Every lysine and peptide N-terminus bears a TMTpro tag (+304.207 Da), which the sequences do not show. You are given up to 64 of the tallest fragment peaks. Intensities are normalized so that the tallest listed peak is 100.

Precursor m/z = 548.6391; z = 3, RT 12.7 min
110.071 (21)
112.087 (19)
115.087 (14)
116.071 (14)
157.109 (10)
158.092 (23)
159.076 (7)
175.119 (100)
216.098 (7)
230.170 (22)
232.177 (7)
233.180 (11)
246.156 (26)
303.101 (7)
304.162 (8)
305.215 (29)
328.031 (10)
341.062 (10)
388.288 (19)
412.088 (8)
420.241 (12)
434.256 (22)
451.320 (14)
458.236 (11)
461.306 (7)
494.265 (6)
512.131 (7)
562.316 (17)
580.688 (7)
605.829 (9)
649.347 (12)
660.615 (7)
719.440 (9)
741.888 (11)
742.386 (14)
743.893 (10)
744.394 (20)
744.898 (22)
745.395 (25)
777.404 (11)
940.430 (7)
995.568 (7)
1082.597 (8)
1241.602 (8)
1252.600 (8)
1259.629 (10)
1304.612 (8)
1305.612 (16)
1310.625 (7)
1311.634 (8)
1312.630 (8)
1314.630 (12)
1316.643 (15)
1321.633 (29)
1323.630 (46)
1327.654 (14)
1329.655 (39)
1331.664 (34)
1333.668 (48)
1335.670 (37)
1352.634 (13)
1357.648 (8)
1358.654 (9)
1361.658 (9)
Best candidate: EQSQMKER
Reliability: firm, 99%
PTMs: only the fixed ones
Calculated monoisotopic mass: 1642.8958 Da
Intensity explained: 28%
Backbone bonds with an ion: 6 of 7
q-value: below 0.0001
From protein: Liprin-alpha-1 (PPFIA1, Q13136)
Protein positions: 265-272
Organism: Homo sapiens
Labelled peaks:
| m/z | ion |
|---|---|
| 175.12 | y1 |
| 305.22 | whole tag |
| 158.09 | y1-NH3 |
| 434.26 | b1 |
| 112.09 | imm(R-NH3) |
| 562.32 | b2 |
| 649.35 | b3 |
| 777.40 | b4 |
| 157.11 | y1-H2O |
| 605.83 | y7++ |
| 719.44 | y3-NH3 |
| 304.16 | y2 |
| 1082.60 | y6 |
| 995.57 | y5 |

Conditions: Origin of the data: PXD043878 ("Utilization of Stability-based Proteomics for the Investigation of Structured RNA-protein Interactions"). Taxonomy: Homo sapiens. Sample details: strain: LNCaP; material: nuclear lysate. Enzyme used for proteolysis: trypsin. How were the spectra acquired? On Orbitrap Exploris 480, using HCD.